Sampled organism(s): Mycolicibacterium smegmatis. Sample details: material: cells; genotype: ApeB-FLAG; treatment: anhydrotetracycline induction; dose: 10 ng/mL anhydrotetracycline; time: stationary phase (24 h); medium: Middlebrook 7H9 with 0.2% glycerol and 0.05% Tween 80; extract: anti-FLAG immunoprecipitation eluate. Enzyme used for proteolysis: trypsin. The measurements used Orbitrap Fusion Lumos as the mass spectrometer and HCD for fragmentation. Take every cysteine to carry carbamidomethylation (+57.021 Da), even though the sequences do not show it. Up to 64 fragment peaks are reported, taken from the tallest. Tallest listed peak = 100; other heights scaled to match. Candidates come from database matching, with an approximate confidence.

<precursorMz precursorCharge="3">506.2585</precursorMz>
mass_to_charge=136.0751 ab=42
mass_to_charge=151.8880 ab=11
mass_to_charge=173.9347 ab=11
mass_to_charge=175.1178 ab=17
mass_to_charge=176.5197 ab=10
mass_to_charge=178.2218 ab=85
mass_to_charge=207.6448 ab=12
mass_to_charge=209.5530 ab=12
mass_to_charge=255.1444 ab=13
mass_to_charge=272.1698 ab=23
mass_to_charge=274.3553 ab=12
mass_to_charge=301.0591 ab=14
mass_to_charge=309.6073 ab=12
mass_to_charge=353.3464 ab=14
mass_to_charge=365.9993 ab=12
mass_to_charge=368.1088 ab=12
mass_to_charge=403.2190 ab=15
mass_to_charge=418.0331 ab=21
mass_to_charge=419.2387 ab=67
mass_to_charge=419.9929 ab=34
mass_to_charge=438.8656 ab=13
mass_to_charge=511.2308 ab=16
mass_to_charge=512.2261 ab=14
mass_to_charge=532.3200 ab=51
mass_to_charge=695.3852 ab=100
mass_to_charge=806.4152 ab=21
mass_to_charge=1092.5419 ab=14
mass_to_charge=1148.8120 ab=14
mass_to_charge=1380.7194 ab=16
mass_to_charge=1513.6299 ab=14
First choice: QMISSFQYLFPR, probability 90%
Molecular formula: C71H105N17O18S | Monoisotopic mass: 1515.7544 Da | Precursor error: -0.5 ppm | Cleavages seen: 5 of 11 | Order not shown by the fragments: Q1-Q7
Fragment matches:
m/z 695.3852: y5+
m/z 419.2387: y3+
m/z 532.3200: y4+
m/z 136.0751: imm Y
m/z 272.1698: y2+
m/z 806.4152: y6-NH3+
m/z 175.1178: y1+
m/z 255.1444: y2-NH3+